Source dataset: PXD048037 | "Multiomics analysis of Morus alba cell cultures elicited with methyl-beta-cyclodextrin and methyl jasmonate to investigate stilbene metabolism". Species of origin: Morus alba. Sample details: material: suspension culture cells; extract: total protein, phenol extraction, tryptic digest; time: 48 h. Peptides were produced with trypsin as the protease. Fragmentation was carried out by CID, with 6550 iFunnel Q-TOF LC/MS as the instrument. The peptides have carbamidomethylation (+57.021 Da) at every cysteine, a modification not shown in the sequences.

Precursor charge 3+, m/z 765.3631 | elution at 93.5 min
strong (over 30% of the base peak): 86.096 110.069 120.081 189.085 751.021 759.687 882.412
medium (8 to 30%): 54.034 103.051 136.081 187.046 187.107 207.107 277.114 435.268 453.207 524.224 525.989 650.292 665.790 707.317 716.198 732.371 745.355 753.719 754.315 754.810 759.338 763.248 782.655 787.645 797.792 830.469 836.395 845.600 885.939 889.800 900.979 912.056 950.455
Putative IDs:
1. (carb)-GFFEVTHDVSHLTCADFLR: speculative, 35%
Assigned peaks: y3+ (435.268); y7+ (882.412); y14++ (836.395); y15++ (885.939); y16++ (950.455); b4+ (524.224); b11++ (650.292); parent-NH3+++ (759.687); internal VS (187.107); internal VTHD (453.207); L/I immonium (86.096); H immonium (110.069); F immonium (120.081)